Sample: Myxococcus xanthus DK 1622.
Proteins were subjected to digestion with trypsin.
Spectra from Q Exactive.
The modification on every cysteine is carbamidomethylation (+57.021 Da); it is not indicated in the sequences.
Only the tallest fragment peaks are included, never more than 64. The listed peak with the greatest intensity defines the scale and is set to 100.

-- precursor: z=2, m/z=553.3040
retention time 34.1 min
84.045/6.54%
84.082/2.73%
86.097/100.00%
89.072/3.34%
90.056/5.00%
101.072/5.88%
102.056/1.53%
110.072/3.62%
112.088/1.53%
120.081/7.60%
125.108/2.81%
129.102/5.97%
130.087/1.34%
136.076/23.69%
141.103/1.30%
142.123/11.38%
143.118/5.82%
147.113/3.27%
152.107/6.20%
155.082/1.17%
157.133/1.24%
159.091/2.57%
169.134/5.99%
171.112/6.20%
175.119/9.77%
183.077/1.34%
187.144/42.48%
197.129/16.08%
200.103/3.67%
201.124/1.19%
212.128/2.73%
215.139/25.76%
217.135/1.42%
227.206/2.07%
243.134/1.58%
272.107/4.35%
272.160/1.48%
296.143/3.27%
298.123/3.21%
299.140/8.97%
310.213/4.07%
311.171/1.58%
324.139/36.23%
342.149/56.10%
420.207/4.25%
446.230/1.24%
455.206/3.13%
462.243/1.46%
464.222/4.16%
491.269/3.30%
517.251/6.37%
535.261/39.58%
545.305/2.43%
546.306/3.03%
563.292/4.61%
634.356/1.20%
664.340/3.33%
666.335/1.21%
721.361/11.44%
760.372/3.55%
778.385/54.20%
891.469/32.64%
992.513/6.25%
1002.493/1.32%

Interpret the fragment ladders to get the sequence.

Precursor record: m/z 553.3040 | charge 2+ | neutral mass 1104.593 Da.

Take water plus a proton (19.018) as the start and read the y series from the C-terminus:
y1 175.119: +156.101 = R
y3 462.243: +287.124 = possibly M + R, or T + W (order not shown)
y4 563.292: +101.049 = T
y5 664.340: +101.048 = T
y6 721.361: +57.021 = G
y7 778.385: +57.024 = G
y8 891.469: +113.084 = L/I
y9 992.513: +101.044 = T
Step from the final y ion to the whole peptide (MH+): 113.09 = L/I

These singly charged ions give only part of the sequence: LTLGGTT[gap 287.124]R. Leu and Ile weigh the same, so both are written L.

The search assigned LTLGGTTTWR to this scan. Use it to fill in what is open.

TW accounts for the 287.124 gap (calc. 287.127).
Total: 1104.593 Da calculated, 1104.593 Da from the precursor.

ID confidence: 99%
Annotated peaks: 86.097 -> immonium L/I; 112.088 -> immonium R-NH3; 143.118 -> LG-CO internal; 159.091 -> immonium W; 171.112 -> LG internal; 175.119 -> y1; 187.144 -> a2; 197.129 -> b2-H2O; 215.139 -> b2; 272.160 -> TLG internal; 310.213 -> b3-H2O; 446.230 -> y8^2; 462.243 -> y3; 563.292 -> y4; 664.340 -> y5; 721.361 -> y6; 760.372 -> y7-H2O; 778.385 -> y7; 891.469 -> y8; 992.513 -> y9